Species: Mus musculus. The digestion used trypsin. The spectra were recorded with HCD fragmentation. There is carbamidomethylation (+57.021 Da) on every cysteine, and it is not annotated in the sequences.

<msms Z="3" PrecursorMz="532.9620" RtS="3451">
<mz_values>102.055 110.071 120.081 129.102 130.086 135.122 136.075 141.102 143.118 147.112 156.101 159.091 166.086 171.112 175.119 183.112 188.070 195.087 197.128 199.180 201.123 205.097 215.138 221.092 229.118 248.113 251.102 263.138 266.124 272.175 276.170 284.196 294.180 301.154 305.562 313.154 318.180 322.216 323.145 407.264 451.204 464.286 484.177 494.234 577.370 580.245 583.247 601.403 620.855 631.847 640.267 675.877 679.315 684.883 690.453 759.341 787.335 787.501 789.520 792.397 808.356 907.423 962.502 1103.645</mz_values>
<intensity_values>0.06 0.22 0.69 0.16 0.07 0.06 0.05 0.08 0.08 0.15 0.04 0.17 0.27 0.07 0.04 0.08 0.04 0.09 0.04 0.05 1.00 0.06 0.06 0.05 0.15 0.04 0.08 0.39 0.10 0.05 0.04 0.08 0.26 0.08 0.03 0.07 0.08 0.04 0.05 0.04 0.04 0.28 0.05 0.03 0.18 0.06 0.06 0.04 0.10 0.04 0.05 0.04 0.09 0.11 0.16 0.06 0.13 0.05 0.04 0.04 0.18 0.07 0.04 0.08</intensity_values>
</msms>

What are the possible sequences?
1) DLAGHGQEVLIGLFK, confident

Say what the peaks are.
102.055 -> immonium E | 110.071 -> immonium H | 120.081 -> immonium F | 129.102 -> y1-H2O | 130.086 -> y1-NH3 | 143.118 -> internal-IG-CO | 147.112 -> y1 | 171.112 -> internal-IG | 195.087 -> internal-GH | 201.123 -> a2 | 229.118 -> b2 | 266.124 -> internal-AGH | 276.170 -> y2-H2O | 284.196 -> internal-LIG | 294.180 -> y2 | 318.180 -> internal-GLF | 323.145 -> internal-HGQ | 407.264 -> y3 | 464.286 -> y4 | 494.234 -> b5 | 577.370 -> y5 | 620.855 -> y11++ | 675.877 -> y13-H2O++ | 679.315 -> b7 | 684.883 -> y13++ | 690.453 -> y6 | 789.520 -> y7 | 808.356 -> b8 | 907.423 -> b9 | 1103.645 -> y10

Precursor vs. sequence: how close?
-1.9 ppm, based on a calculated m/z of 532.9630.

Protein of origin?
Myoglobin (Mb, P04247), residues 21 to 35.

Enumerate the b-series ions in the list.
b2, b5, b7, b8 and b9.

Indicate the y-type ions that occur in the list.
y1, y2, y3, y4, y5, y6, y7, y10, y11 and y13.